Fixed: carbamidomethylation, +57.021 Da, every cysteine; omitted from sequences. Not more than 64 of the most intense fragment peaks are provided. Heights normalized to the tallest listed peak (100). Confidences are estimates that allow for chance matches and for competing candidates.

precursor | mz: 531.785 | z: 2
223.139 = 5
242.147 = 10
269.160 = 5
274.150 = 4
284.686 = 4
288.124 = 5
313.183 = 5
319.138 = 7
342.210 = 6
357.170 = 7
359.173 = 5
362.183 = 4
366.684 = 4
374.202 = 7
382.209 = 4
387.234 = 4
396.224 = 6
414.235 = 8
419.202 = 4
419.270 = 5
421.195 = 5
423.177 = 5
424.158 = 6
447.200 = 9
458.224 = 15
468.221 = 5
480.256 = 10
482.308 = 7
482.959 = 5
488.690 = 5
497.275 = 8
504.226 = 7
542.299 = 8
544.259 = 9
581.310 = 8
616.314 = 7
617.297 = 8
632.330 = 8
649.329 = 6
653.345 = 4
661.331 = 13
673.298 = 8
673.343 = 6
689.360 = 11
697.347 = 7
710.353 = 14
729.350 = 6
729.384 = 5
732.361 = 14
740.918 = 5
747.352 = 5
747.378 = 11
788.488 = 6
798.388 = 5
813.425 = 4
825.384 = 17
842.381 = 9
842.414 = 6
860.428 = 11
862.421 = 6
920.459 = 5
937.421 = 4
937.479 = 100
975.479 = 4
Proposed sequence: AGLATQFGNLA, probability 99%
Modified residues: none | Calculated monoisotopic mass: 1061.5506 Da | Share of listed intensity explained: 18% | Cleavages seen: 6 of 10
Peak labels: 242.147 -> b3 | 313.183 -> b4 | 374.202 -> y4 | 396.224 -> b5-H2O | 414.235 -> b5 | 542.299 -> b6 | 649.329 -> y6 | 689.360 -> b7 | 729.350 -> b8-NH3 | 732.361 -> y7-H2O | 842.414 -> b9-H2O | 860.428 -> b9

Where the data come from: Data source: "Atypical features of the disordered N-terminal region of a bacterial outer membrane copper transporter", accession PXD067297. The biological material was derived from Caulobacter vibrioides NA1000. Experimental condition: strain: NA1000; medium: PYE. The digesting enzyme was trypsin. MS instrument: timsTOF Pro.